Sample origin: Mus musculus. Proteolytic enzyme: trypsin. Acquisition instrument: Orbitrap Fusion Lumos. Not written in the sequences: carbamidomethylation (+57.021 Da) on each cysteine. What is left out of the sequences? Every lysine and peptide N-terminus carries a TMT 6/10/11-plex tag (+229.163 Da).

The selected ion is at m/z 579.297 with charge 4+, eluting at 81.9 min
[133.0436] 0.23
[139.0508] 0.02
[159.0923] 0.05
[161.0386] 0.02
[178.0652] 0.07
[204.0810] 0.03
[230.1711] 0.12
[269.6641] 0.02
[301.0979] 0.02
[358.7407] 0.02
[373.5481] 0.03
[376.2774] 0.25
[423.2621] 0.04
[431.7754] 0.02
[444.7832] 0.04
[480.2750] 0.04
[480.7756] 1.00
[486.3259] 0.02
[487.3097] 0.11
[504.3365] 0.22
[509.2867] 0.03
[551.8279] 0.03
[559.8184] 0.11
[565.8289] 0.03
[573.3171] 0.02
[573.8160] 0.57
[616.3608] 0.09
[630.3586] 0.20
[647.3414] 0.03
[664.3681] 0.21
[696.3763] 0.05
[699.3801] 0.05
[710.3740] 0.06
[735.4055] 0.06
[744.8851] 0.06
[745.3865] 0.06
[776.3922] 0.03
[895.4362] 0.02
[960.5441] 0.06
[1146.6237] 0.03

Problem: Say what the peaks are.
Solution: 376.2774 y1; 504.3365 y2; 664.3681 y3; 735.4055 y4; 895.4362 y5; 358.7407 b2 2+; 423.2621 b3 2+; 960.5441 b4; 480.7756 b4 2+; 1146.6237 b5; 573.8160 b5 2+; 630.3586 b6 2+; 710.3740 b7 2+; 486.3259 y2-H2O; 487.3097 y2-NH3; 647.3414 y3-NH3; 133.0436 C(cam) immonium; 159.0923 W immonium; 230.1711 intact tag

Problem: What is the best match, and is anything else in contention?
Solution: KEEDWICCACQK
Est. probability: 0.99

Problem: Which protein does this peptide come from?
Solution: Myelin-associated oligodendrocyte basic protein (Mobp, Q9D2P8), residues 56 to 67.

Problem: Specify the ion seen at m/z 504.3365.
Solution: m/z 504.3365: y2, the last 2 residues (QK), charge 1+.